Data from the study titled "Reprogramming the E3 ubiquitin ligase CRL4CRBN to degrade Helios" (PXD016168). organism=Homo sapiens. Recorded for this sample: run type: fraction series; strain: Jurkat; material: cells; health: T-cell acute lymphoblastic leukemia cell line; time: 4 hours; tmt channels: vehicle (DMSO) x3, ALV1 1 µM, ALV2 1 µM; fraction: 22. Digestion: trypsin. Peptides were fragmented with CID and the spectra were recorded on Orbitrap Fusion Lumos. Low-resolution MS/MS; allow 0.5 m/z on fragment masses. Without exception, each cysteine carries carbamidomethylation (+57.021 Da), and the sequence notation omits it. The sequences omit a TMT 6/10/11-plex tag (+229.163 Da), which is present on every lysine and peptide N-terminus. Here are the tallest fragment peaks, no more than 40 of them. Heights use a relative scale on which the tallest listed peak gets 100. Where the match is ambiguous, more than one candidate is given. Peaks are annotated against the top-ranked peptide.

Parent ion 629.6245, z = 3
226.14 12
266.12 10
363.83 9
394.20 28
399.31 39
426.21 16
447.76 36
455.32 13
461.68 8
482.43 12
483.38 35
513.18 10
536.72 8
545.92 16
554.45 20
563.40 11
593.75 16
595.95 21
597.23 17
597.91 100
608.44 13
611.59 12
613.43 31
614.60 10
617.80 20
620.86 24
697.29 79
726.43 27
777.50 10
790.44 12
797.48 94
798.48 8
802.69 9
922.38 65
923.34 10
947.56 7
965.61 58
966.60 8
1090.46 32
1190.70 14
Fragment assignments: 797.48 [b7], 697.29 [y6], 922.38 [y8], 965.61 [b9], 399.31 [b7²⁺], 447.76 [b8²⁺], 483.38 [b9²⁺], 1090.46 [y10], 726.43 [b6], 595.95 [b11²⁺], 554.45 [b4], 426.21 [y3], 1190.70 [b11], 455.32 [b3], 266.12 [y2], 923.34 [y8+i], 513.18 [y4], 802.69 [b15-H2O²⁺], 363.83 [b6²⁺], 966.60 [b9+i], 798.48 [b7+i], 461.68 [y8²⁺], 947.56 [b9-H2O]
Candidate sequences: {"GPAVGDAPAPQPSSCSC": "99%"}
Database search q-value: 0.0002
Protein: Ras-related protein Rab-3D (RAB3D, O95716)
Residues the ladder does not order: G1-A3, G5-D6, P10-Q11, P12-S13, S16-C17